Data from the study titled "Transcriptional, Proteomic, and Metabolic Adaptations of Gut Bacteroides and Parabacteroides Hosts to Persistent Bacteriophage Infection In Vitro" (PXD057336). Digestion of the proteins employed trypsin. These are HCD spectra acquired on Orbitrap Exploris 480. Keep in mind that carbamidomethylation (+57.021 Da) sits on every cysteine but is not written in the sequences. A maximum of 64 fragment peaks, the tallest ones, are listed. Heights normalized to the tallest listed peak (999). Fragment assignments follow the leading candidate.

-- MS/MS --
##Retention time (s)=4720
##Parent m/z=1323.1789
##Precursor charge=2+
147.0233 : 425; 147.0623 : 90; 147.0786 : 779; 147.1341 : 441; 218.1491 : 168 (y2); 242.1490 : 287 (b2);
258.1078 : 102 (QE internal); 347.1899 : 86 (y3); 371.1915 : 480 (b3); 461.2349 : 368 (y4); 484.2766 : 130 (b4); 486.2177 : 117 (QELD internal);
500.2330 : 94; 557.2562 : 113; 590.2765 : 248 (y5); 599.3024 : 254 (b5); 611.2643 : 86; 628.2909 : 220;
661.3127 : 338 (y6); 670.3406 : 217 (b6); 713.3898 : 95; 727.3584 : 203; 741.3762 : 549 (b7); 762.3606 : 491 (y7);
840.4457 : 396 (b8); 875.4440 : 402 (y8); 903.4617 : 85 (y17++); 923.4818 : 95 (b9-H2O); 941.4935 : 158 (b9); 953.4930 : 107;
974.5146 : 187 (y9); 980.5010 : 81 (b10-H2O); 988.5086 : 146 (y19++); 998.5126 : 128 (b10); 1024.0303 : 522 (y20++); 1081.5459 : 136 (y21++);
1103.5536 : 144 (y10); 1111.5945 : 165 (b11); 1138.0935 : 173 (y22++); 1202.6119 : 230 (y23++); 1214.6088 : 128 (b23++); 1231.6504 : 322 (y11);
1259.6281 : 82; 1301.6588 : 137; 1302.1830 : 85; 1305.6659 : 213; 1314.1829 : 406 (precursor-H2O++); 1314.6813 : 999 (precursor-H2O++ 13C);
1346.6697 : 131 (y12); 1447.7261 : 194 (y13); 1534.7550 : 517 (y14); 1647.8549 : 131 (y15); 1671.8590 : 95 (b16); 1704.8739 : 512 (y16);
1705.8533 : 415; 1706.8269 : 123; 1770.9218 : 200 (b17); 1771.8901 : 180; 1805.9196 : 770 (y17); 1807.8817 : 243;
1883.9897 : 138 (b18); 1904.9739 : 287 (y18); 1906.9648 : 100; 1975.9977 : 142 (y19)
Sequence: IQELDAAVTGLSTDKEVLTAENEAK, probability 99%
Elemental formula: C112H189N29O44 | Theoretical neutral mass: 2644.3443 Da | Share of listed intensity explained: 74% | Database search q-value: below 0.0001 | Measured neutral mass: 2644.343 Da | Order not fixed by the main ion series: I1-Q2, A24-K25